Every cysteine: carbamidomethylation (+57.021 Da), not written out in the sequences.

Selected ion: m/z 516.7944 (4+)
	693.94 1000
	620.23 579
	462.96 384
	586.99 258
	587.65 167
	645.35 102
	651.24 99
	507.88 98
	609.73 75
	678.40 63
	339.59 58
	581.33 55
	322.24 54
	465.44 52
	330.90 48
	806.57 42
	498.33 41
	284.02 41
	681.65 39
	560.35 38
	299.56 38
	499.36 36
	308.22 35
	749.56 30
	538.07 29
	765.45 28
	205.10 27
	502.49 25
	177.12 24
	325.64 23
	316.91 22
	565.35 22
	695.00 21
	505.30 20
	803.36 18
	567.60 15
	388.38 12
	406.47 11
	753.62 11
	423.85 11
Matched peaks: 560.35 [y9²⁺] | 645.35 [y11²⁺] | 693.94 [y12²⁺] | 462.96 [y12³⁺] | 651.24 [y17³⁺] | 678.40 [b6]
Best hit: IK(+8.01)NEGQPAVDAWLETLK(+8.01)K(+8.01)
Match confidence: probable, 90%
Chemical formula: C74[13C]18H150N18[15N]6O28
Precursor mass error: +0.4 ppm
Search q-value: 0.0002
Organism: Staphylococcus aureus
Neutral mass: 2063.148 Da
Order not shown by the fragments: K2-Q6, A8-V9, D10-K18

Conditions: The sample was prepared from Staphylococcus aureus subsp. aureus str. Newman. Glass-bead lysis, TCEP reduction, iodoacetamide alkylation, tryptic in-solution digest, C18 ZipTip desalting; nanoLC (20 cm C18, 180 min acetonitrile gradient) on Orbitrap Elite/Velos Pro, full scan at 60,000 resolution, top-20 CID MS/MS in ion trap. Recorded for this sample: strain: Newman; material: cells; medium: chemically defined medium without methionine; treatment: methionine addition after methionine deprivation; dose: 10 mM methionine. Protease used: trypsin. Fragment tolerance: 0.5 m/z.